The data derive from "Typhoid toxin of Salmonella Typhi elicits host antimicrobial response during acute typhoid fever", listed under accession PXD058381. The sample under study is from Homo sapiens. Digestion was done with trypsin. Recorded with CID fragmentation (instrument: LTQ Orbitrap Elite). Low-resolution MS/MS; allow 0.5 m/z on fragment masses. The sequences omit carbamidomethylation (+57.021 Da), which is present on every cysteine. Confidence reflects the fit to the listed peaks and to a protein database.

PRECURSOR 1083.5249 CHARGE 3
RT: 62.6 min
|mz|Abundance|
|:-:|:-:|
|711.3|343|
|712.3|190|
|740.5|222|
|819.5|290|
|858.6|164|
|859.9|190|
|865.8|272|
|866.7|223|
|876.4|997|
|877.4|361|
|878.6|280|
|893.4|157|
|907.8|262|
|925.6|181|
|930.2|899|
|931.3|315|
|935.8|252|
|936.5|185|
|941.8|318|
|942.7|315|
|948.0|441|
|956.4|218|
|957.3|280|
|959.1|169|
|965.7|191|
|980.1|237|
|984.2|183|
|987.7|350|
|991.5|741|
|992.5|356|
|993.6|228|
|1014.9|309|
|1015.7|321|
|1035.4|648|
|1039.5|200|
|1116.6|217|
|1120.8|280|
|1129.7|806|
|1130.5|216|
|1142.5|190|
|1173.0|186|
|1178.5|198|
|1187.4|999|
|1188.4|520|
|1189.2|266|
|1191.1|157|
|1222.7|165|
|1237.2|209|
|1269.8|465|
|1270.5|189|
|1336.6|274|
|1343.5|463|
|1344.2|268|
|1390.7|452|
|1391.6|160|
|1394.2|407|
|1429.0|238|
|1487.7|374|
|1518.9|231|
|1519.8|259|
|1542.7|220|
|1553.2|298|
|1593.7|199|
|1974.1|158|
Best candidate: VLVDHFGYTKDDKHEQDMVN[Deamidated]GIMLSVEK
Confidence: near certain
Lower-ranked matches: none in contention
PTMs: deamidation on N20
Theoretical neutral mass: 3247.5530 Da
Error: -0.0 ppm
Share of listed intensity explained: 58%
Bond coverage: 17 of 27
Protein match: Apolipoprotein B-100 (APOB, P04114)
Position in protein: 733-760
Species: Homo sapiens
Assignments: y7+ = 819.5, y8+ = 876.4, y9+ = 991.5, y12+ = 1336.6, y14+ = 1593.7, y15++ = 865.8, y16++ = 930.2, y17++ = 987.7, y22++ = 1269.8, y23++ = 1343.5, y24+++ = 941.8, y25+++ = 980.1, y26++ = 1518.9, b6+ = 711.3, b12+ = 1390.7, b15++ = 893.4, b16++ = 957.3, b17++ = 1014.9, b19++ = 1129.7, b20++ = 1187.4, b24++ = 1394.2, b25+++ = 959.1, b10-H2O+ = 1142.5, b16-H2O++ = 948.0, b27-H2O++ = 1542.7, b20-NH3++ or b20-H2O++ = 1178.5, b6+ iso1 = 712.3, y8+ iso1 = 877.4, y9+ iso1 = 992.5, b12+ iso1 = 1391.6